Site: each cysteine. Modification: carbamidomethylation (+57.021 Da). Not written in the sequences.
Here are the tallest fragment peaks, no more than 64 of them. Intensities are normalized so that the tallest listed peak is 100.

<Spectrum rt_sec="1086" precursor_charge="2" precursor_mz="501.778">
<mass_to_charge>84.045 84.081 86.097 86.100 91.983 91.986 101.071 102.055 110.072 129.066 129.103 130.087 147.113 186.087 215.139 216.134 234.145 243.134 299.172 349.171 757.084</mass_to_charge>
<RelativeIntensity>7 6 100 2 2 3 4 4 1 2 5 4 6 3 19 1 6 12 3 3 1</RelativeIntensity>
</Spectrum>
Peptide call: IEIGQLDSK
Conf.: almost certain, 98%
Modified residues: none
Chemical formula: C43H75N11O16
Intensity explained: 94%
From protein: Chaperone protein skp (DYL72_03955, A0A191W5R4)
Observed mass: 1001.541 Da
Residues the ladder does not order: I1-E2, I3-L6
Fragment annotation: 84.045 is imm E-H2O, 84.081 is imm K-NH3, 86.097 is imm L/I, 101.071 is imm Q, 102.055 is imm E, 129.103 is y_1-H2O, 130.087 is y_1-NH3, 147.113 is y_1, 186.087 is int GQ, 215.139 is a_2, 216.134 is y_2-H2O, 234.145 is y_2, 243.134 is b_2, 299.172 is int IGQ, 349.171 is y_3

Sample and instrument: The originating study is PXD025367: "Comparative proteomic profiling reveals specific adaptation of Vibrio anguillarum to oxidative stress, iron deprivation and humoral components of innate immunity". Organism: Vibrio anguillarum. The protease here was trypsin. MS/MS on Q Exactive, fragmentation by HCD.